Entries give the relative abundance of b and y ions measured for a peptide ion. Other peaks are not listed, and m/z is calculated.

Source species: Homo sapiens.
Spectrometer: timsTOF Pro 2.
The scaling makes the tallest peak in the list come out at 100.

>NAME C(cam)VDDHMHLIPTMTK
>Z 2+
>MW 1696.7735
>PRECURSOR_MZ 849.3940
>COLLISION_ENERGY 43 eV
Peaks
577.301 / 100 [y5] | 690.385 / 99 [y6] | 627.219 / 94 [b5] | 803.470 / 81 [y7] | 480.249 / 79 [y4]
1121.487 / 74 [b9] | 1008.403 / 64 [b8] | 1071.569 / 49 [y9] | 490.160 / 43 [b4] | 940.528 / 43 [y8]
895.319 / 43 [b7] | 758.260 / 30 [b6]

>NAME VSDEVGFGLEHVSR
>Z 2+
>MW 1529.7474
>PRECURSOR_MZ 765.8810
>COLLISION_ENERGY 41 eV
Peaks
431.177 / 100 [b4] | 1001.516 / 55 [y9] | 734.336 / 52 [b7] | 797.426 / 50 [y7] | 498.278 / 48 [y4]
627.321 / 42 [y5] | 944.495 / 42 [y8] | 530.246 / 39 [b5] | 587.267 / 33 [b6] | 361.219 / 26 [y3]
1100.585 / 26 [y10] | 740.405 / 25 [y6] | 791.357 / 25 [b8] | 302.135 / 19 [b3] | 1269.611 / 17 [b12]
1170.543 / 14 [b11]

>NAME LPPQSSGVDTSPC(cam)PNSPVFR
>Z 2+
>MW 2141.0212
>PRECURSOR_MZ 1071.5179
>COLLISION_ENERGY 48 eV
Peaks
816.436 / 100 [y7] | 1073.520 / 79 [y9] | 881.436 / 77 [b9] | 766.409 / 64 [b8] | 1069.516 / 55 [b11]
605.341 / 47 [y5] | 518.309 / 26 [y4] | 667.341 / 24 [b7]

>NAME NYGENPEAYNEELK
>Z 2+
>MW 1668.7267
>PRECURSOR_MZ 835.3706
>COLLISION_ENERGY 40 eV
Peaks
795.388 / 100 [y6] | 464.178 / 93 [b4] | 1092.521 / 80 [y9] | 1281.502 / 80 [b11] | 632.325 / 75 [y5]
866.425 / 68 [y7] | 804.316 / 62 [b7] | 1335.606 / 61 [y11] | 335.135 / 61 [b3] | 578.221 / 56 [b5]
278.114 / 55 [b2] | 675.273 / 50 [b6] | 1038.416 / 50 [b9] | 995.468 / 42 [y8] | 518.282 / 34 [y4]
1392.628 / 17 [y12] | 1206.564 / 7 [y10]

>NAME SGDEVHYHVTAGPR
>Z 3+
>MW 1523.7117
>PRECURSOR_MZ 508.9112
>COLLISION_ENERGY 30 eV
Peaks
519.267 / 100 [y9++] | 737.405 / 87 [y7] | 600.346 / 70 [y6] | 900.469 / 59 [y8] | 719.347 / 56 [y13++]
400.230 / 55 [y4] | 501.278 / 49 [y5] | 329.193 / 40 [y3] | 690.836 / 40 [y12++] | 633.323 / 40 [y11++]
788.321 / 38 [b7] | 925.380 / 35 [b8] | 463.194 / 29 [b8++] | 1037.528 / 17 [y9]

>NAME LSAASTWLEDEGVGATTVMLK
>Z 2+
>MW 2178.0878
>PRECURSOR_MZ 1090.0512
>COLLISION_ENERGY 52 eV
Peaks
391.237 / 100 [y3] | 1220.619 / 100 [y12] | 919.528 / 86 [y9] | 430.230 / 73 [b5] | 260.197 / 67 [y2]
490.306 / 63 [y4] | 1074.510 / 60 [b10] | 976.550 / 58 [y10] | 692.401 / 56 [y6] | 272.160 / 53 [b3]
830.441 / 50 [b8] | 959.483 / 49 [b9] | 820.460 / 49 [y8] | 343.198 / 46 [b4] | 591.353 / 44 [y5]
1203.553 / 39 [b11] | 531.277 / 38 [b6] | 717.357 / 33 [b7] | 1462.746 / 32 [y14] | 1105.592 / 31 [y11]
763.438 / 29 [y7] | 1260.574 / 27 [b12] | 1648.825 / 26 [y15] | 1349.662 / 25 [y13] | 1359.643 / 22 [b13]

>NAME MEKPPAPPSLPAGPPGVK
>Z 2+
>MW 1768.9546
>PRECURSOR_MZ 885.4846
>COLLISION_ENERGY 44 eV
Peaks
1116.641 / 100 [y12] | 654.328 / 74 [b6] | 400.255 / 47 [y4] | 497.308 / 39 [y5] | 1284.731 / 37 [y14]
486.238 / 36 [b4] | 1048.550 / 36 [b10] | 261.090 / 34 [b2] | 554.330 / 32 [y6] | 1019.588 / 31 [y11]
722.420 / 27 [y8] | 303.203 / 27 [y3] | 389.185 / 26 [b3] | 935.466 / 24 [b9] | 922.536 / 22 [y10]
1187.678 / 20 [y13] | 1381.784 / 20 [y15] | 751.381 / 17 [b7] | 835.504 / 16 [y9] | 583.291 / 15 [b5]
625.367 / 13 [y7] | 1216.639 / 11 [b12] | 1145.602 / 8 [b11] | 1370.714 / 6 [b14]

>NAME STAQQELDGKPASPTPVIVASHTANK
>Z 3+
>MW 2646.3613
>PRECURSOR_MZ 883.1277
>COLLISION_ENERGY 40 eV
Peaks
568.825 / 100 [y11++] | 1002.050 / 95 [y20++] | 940.521 / 90 [y9] | 711.391 / 86 [y14++] | 1136.642 / 82 [y11]
1334.743 / 82 [y13] | 756.370 / 80 [b15++] | 570.299 / 79 [y5] | 388.183 / 77 [b4] | 705.847 / 71 [b14++]
657.331 / 71 [y6] | 854.431 / 70 [b17++] | 667.875 / 69 [y13++] | 1130.600 / 69 [y22++] | 795.436 / 69 [y16++]
945.508 / 67 [y19++] | 645.284 / 66 [b6] | 1066.571 / 64 [y21++] | 516.241 / 64 [b5] | 728.369 / 59 [y7]
887.994 / 51 [y18++] | 1058.511 / 50 [b10] | 827.437 / 49 [y8] | 930.416 / 47 [b9] | 1039.589 / 40 [y10]
873.395 / 40 [b8] | 1511.734 / 38 [b15] | 1226.601 / 37 [b12] | 657.320 / 31 [b13++]

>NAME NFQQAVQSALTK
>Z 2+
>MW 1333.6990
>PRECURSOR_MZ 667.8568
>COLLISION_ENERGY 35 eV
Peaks
390.177 / 100 [b3] | 519.314 / 87 [y5] | 945.536 / 82 [y9] | 589.273 / 61 [b5] | 361.245 / 57 [y3]
688.341 / 50 [b6] | 746.441 / 45 [y7] | 647.372 / 44 [y6] | 518.236 / 39 [b4] | 817.478 / 39 [y8]
1073.595 / 31 [y10] | 432.282 / 9 [y4]